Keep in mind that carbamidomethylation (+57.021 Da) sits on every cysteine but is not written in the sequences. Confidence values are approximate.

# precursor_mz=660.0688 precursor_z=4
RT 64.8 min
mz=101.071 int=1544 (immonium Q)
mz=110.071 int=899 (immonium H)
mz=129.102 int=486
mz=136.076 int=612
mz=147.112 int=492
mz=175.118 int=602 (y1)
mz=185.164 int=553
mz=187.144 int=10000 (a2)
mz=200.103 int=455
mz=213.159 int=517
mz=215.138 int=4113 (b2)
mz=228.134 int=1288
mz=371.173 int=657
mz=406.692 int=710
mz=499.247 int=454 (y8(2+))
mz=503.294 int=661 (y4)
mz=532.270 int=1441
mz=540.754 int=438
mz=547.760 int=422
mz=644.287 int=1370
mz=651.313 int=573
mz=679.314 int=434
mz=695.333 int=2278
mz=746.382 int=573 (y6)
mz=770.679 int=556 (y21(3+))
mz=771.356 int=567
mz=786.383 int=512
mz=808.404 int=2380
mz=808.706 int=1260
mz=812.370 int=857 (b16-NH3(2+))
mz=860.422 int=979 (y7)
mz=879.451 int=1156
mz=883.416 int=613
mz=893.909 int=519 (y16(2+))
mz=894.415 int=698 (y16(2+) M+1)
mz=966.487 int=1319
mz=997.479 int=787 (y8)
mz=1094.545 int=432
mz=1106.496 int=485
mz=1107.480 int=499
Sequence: TLIDVN[Deamidated]GHTDSTGSLQHNQDLSQR
ID confidence: low
Neutral mass: 2636.246 Da

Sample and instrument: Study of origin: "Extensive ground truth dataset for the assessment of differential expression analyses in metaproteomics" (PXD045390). Proteins were proteolysed with trypsin. Peptides were fragmented with HCD and the spectra were recorded on Orbitrap Exploris 480.